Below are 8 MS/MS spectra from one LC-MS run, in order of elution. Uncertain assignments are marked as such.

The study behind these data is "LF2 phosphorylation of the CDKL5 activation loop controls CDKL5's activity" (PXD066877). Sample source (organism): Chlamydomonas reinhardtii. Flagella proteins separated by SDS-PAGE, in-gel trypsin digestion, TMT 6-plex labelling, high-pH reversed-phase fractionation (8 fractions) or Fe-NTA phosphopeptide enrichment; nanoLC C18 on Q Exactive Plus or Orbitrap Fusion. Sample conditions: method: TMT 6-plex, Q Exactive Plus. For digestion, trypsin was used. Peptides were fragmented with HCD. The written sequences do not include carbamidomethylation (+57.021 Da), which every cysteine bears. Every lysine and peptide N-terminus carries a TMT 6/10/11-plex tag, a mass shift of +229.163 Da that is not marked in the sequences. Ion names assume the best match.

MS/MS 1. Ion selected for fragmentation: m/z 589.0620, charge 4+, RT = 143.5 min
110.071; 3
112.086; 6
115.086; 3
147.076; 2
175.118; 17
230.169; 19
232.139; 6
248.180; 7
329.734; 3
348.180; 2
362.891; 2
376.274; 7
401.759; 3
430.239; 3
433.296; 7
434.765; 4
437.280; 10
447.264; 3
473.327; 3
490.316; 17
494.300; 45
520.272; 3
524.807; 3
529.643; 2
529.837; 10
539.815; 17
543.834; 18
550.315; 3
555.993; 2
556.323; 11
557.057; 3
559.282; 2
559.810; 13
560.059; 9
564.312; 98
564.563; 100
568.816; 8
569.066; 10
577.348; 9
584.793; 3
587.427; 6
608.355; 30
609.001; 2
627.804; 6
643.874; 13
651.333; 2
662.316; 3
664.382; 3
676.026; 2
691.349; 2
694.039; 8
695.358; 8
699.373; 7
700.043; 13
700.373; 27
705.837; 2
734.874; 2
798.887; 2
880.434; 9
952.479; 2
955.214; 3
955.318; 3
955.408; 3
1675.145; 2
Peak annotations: [(175.118, "y1 +R"), (430.239, "y4 +APS"), (587.427, "b1 +K"), (329.734, "b2(2+) +A"), (401.759, "b4(2+) +SG"), (437.280, "b5(2+) +A"), (494.300, "b6(2+) +N"), (543.834, "b7(2+) +V"), (608.355, "b8(2+) +E"), (643.874, "b9(2+) +A"), (520.272, "y12-H3PO4(2+)"), (584.793, "y13-H3PO4(2+)"), (691.349, "y15-H3PO4(2+)"), (798.887, "y18-H3PO4(2+)"), (564.312, "precursor-H3PO4(4+)"), (112.086, "Imm-R-NH3"), (230.169, "intact tag"), (564.563, "precursor-H3PO4(4+)+i")]
Leading candidate: KASGANVEAAGGAGS(+79.97)RAPSR with an M+1 precursor - 0.80; or KASGANVEAAGGAGSRAPS(+79.97)R with an M+1 precursor - 0.15
The peaks do not settle the modification site.

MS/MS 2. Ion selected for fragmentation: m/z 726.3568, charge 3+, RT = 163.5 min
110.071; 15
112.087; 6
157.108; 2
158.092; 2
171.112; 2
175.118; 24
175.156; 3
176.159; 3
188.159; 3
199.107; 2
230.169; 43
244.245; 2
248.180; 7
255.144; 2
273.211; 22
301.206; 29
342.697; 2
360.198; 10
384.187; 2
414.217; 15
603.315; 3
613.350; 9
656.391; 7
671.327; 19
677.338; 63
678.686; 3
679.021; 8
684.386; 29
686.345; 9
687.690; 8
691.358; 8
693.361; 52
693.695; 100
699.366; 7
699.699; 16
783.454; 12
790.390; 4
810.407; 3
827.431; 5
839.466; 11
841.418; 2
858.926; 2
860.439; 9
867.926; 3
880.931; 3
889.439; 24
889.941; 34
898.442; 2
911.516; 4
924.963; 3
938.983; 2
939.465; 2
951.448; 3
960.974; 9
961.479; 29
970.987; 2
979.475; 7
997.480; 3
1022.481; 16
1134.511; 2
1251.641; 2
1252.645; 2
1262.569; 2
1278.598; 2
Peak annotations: [(175.118, "y1 +R"), (360.198, "y3 +GQ"), (301.206, "b1 +A"), (613.350, "b5"), (684.386, "b6 +A"), (783.454, "b7 +V"), (911.516, "b8 +Q"), (1251.641, "b11 +QPD"), (157.108, "y1-H2O"), (158.092, "y1-NH3"), (671.327, "y6-H3PO4"), (827.431, "y7-H3PO4"), (414.217, "y7-H3PO4(2+)"), (790.390, "y15-H3PO4(2+)"), (889.439, "y17-H3PO4(2+)"), (273.211, "a1"), (656.391, "a6"), (693.361, "precursor-H3PO4(3+)"), (384.187, "int(PTGGA)"), (112.087, "Imm-R-NH3"), (230.169, "intact tag"), (693.695, "precursor-H3PO4(3+)+i"), (889.941, "y17-H3PO4(2+)+i"), (1252.645, "b11+i")]
Leading candidate: APTGGAVQQPDRPMT(+79.97)GQR with an M+1 precursor - 0.99
Modifications: phosphorylation on T15; Chemical formula: C84[13C]4H148N28[15N]O31PS; Theoretical neutral mass: 2175.0459 Da; Bonds covered: 8 of 17; Stretches of unproven order: P2-G5, Q9-D11, R12-T15, G16-Q17

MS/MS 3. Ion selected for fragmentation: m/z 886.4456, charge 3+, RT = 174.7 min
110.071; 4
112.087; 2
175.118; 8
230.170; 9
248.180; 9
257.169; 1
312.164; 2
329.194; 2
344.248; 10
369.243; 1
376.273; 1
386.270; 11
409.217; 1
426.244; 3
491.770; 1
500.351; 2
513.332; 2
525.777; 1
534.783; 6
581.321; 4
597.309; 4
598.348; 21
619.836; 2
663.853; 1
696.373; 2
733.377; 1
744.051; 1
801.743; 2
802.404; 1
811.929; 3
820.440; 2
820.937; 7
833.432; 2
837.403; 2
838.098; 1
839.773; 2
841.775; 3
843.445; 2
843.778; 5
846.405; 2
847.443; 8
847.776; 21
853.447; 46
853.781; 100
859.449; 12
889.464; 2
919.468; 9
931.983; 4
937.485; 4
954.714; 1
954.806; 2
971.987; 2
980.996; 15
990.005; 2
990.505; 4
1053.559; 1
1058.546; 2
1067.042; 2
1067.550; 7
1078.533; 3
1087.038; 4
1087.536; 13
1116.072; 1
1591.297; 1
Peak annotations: [(175.118, "y1 +R"), (329.194, "y3 +PG"), (426.244, "y4 +P"), (597.309, "y7 +GGG"), (696.373, "y8 +V"), (386.270, "b1 +R"), (598.348, "b3 +PD"), (534.783, "b9(2+)"), (619.836, "b11(2+) +VA"), (820.440, "b15(2+)"), (1087.536, "b21(2+)"), (312.164, "y3-NH3"), (409.217, "y4-NH3"), (919.468, "y11-H3PO4"), (937.485, "y22-H3PO4(2+)"), (980.996, "y23-H3PO4(2+)"), (1087.038, "y25-H3PO4(2+)"), (581.321, "b3-NH3"), (525.777, "b9-H2O(2+)"), (733.377, "b14-H2O(2+)"), (811.929, "b15-NH3(2+)"), (931.983, "b18-H3PO4(2+)"), (1067.042, "b22-H3PO4(2+)"), (853.447, "precursor-H3PO4(3+)"), (112.087, "Imm-R-NH3"), (230.170, "intact tag"), (820.937, "b15(2+)+i"), (853.781, "precursor-H3PO4(3+)+i"), (1067.550, "b22-H3PO4(2+)+i")]
Leading candidate: RPDSPGAASVASSARPGS(+79.97)VGGGPPGR with an M+1 precursor - 0.40; or RPDSPGAASVAS(+79.97)SARPGSVGGGPPGR with an M+1 precursor - 0.20; or RPDSPGAASVASS(+79.97)ARPGSVGGGPPGR with an M+1 precursor - 0.20
The peaks do not settle the modification site.

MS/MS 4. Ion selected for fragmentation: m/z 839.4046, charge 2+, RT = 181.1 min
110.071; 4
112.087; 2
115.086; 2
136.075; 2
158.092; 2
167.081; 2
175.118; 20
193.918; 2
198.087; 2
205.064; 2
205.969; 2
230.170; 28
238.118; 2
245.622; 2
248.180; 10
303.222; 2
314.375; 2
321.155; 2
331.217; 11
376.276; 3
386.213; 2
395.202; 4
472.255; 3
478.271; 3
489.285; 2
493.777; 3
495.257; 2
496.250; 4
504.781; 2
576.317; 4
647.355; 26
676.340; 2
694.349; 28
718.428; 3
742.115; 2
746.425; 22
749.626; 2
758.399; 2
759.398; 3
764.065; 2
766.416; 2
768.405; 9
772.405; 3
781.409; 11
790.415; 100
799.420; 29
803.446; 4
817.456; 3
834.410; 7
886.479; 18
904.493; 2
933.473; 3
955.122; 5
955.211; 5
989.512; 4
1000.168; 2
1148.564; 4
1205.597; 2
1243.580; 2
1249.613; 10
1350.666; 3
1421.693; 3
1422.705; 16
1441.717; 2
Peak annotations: [(175.118, "y1 +R"), (395.202, "y3 +GY"), (496.250, "y4 +T"), (694.349, "y6 +PT"), (331.217, "b1 +T"), (489.285, "b3 +TG"), (576.317, "b4 +S"), (647.355, "b5 +A"), (746.425, "b6 +V"), (817.456, "b7 +A"), (158.092, "y1-NH3"), (321.155, "y2-NH3"), (676.340, "y6-H2O"), (834.410, "y8-H3PO4"), (933.473, "y9-H3PO4"), (1148.564, "y12-H3PO4"), (1249.613, "y13-H3PO4"), (886.479, "b8-H3PO4"), (303.222, "a1"), (718.428, "a6"), (790.415, "precursor-H3PO4(2+)"), (112.087, "Imm-R-NH3"), (136.075, "Imm-Y"), (230.170, "intact tag")]
Leading candidate: TTGSAVAS(+79.97)PTTGYR - 0.95
Modifications: phosphorylation on S8; Chemical formula: C65[13C]4H114N18[15N]O27P; Theoretical neutral mass: 1676.7974 Da; Bonds covered: 10 of 13; Stretches of unproven order: T2-G3, P9-T10, G12-Y13

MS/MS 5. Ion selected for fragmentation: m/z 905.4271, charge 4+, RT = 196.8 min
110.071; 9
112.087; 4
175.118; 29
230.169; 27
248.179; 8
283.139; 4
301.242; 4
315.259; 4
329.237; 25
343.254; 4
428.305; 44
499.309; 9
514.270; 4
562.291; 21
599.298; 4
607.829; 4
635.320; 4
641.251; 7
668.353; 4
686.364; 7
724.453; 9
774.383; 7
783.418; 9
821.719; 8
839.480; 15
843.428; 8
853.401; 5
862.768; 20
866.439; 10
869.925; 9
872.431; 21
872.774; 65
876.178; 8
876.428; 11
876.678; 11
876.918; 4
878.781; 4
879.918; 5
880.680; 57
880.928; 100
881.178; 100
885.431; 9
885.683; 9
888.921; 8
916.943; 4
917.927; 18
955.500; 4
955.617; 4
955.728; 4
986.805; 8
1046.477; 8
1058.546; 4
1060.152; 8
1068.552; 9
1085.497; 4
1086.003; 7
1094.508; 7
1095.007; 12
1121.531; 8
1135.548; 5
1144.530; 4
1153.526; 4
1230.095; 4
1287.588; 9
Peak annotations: [(175.118, "y1 +R"), (562.291, "y6"), (1046.477, "y12"), (1287.588, "y15 +PGS"), (343.254, "b1 +L"), (1058.546, "b8"), (607.829, "b9(2+) +R"), (843.428, "b14(2+)"), (917.927, "y21-H3PO4(2+)"), (1153.526, "y26-H3PO4(2+)"), (1121.531, "b19-H2O(2+)"), (315.259, "a1"), (880.680, "precursor-H3PO4(4+)"), (283.139, "int(GAPG)"), (110.071, "Imm-H"), (112.087, "Imm-R-NH3"), (230.169, "intact tag"), (880.928, "precursor-H3PO4(4+)+i"), (881.178, "precursor-H3PO4(4+)+2i")]
Leading candidate: LISEAEADRPTSADGS(+79.97)RHGAPGSPGGASDGGTTAR with an M+1 precursor - 0.40; or LISEAEADRPTSADGSRHGAPGS(+79.97)PGGASDGGTTAR with an M+1 precursor - 0.15
The peaks do not settle the modification site.

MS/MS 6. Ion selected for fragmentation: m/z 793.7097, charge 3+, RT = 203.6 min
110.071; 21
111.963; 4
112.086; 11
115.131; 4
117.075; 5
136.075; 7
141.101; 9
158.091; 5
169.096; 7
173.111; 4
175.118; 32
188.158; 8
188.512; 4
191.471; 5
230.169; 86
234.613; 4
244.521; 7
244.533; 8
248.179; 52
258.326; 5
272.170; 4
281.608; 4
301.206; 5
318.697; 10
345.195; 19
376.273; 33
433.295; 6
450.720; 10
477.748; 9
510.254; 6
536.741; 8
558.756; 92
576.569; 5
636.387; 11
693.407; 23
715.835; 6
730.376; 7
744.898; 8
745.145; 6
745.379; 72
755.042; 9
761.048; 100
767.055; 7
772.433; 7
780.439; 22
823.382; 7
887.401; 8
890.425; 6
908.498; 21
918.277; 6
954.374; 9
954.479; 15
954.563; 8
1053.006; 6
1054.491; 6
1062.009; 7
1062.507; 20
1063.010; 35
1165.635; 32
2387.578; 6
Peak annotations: [(376.273, "y1 +K"), (636.387, "y3 +PY"), (318.697, "y3(2+)"), (693.407, "y4 +G"), (780.439, "y5 +S"), (908.498, "y7 +GA"), (1165.635, "y10 +GSL"), (345.195, "b1 +D"), (890.425, "y16-NH3(2+)"), (450.720, "b7-H3PO4(2+)"), (558.756, "b9-H3PO4(2+)"), (715.835, "b13-H3PO4(2+)"), (823.382, "b16-H3PO4(2+)"), (761.048, "precursor-H3PO4(3+)"), (112.086, "Imm-R-NH3"), (136.075, "Imm-Y"), (230.169, "intact tag")]
Leading candidate: DT(+79.97)GGSRDTN(+0.98)GSLGASGPYK - 0.85
Modifications: phosphorylation on T2 and deamidation on N9; Chemical formula: C90[13C]8H158N25[15N]2O39P; Theoretical neutral mass: 2378.1157 Da; Bonds covered: 7 of 18; Stretches of unproven order: T2-N9, G10-L12, G13-A14, P17-Y18

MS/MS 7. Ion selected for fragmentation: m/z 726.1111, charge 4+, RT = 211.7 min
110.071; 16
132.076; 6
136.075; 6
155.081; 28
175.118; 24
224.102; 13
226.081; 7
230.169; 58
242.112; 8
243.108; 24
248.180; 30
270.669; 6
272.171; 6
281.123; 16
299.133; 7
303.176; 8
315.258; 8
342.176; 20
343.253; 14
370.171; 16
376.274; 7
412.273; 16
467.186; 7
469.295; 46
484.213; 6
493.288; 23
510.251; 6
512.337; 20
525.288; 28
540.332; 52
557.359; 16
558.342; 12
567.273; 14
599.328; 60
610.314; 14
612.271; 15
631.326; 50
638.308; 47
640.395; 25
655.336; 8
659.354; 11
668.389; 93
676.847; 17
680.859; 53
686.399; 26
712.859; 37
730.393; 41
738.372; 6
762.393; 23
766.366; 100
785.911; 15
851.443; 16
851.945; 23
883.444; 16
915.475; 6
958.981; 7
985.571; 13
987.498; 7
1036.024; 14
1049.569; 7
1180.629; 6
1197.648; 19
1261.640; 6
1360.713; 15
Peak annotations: [(175.118, "y1 +R"), (303.176, "y2 +Q"), (1049.569, "y6"), (525.288, "y6(2+)"), (1261.640, "y8 +PD"), (631.326, "y8(2+)"), (712.859, "y9(2+) +Y"), (762.393, "y10(2+) +V"), (883.444, "y12(2+) +NQ"), (343.253, "b1 +I"), (510.251, "b2 +S(+79.97)"), (567.273, "b3 +G"), (638.308, "b4 +A"), (766.366, "b5 +Q"), (985.571, "y6-CH4SO"), (493.288, "y6-CH4SO(2+)"), (1197.648, "y8-CH4SO"), (599.328, "y8-CH4SO(2+)"), (1360.713, "y9-CH4SO"), (680.859, "y9-CH4SO(2+)"), (730.393, "y10-CH4SO(2+)"), (851.443, "y12-CH4SO(2+)"), (412.273, "b2-H3PO4"), (469.295, "b3-H3PO4"), (540.332, "b4-H3PO4"), (668.389, "b5-H3PO4"), (315.258, "a1"), (610.314, "a4"), (738.372, "a5"), (155.081, "int(PG)"), (224.102, "int(PGS-H2O)"), (242.112, "int(PGS)"), (243.108, "int(NQ)"), (299.133, "int(PGSG)"), (342.176, "int(NQV)"), (370.171, "int(QPGS)"), (484.213, "int(PGSGAN)"), (136.075, "Imm-Y"), (230.169, "intact tag"), (851.945, "y12-CH4SO(2+)+i")]
Leading candidate: IS(+79.97)GAQPGSGANQVYPDKQNM(+15.99)QR with an M+1 precursor - 0.99
Modifications: phosphorylation on S2 and oxidation on M20; Chemical formula: C113[13C]8H197N34[15N]2O42PS; Theoretical neutral mass: 2899.4054 Da; Bonds covered: 12 of 21; Stretches of unproven order: P6-A10, N11-Q12, P15-D16, K17-M20

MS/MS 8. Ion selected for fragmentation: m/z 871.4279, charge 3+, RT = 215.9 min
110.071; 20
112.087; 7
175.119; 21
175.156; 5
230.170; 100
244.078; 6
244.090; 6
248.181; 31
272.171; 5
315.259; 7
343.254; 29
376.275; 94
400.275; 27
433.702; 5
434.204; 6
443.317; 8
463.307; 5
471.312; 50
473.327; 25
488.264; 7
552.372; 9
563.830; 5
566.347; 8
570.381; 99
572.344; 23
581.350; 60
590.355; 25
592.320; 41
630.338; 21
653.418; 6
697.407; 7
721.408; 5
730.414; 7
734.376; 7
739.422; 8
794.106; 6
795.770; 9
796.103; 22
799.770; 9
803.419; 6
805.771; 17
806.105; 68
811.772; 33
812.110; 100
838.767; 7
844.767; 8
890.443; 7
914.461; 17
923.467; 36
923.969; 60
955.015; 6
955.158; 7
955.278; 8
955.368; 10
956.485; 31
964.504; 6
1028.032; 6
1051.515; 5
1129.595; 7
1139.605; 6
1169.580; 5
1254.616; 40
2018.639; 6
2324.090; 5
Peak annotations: [(376.275, "y1 +K"), (473.327, "y2 +P"), (570.381, "y3 +P"), (630.338, "y9(2+)"), (343.254, "b1 +L"), (400.275, "b2 +G"), (471.312, "b3 +A"), (697.407, "b5 +PE"), (956.485, "b8 +GSD"), (552.372, "y3-H2O"), (653.418, "y4-H3PO4"), (581.350, "y9-H3PO4(2+)"), (1254.616, "b12-H3PO4"), (315.259, "a1"), (443.317, "a3"), (112.087, "Imm-R-NH3"), (230.170, "intact tag")]
Leading candidate: LGAPEGSDGSAT(+79.97)PPRAST(+79.97)PPK with an M+1 precursor - 0.40; or LGAPEGS(+79.97)DGSATPPRAST(+79.97)PPK with an M+1 precursor - 0.25; or LGAPEGSDGS(+79.97)ATPPRAST(+79.97)PPK with an M+1 precursor - 0.20
The peaks do not settle the modification site.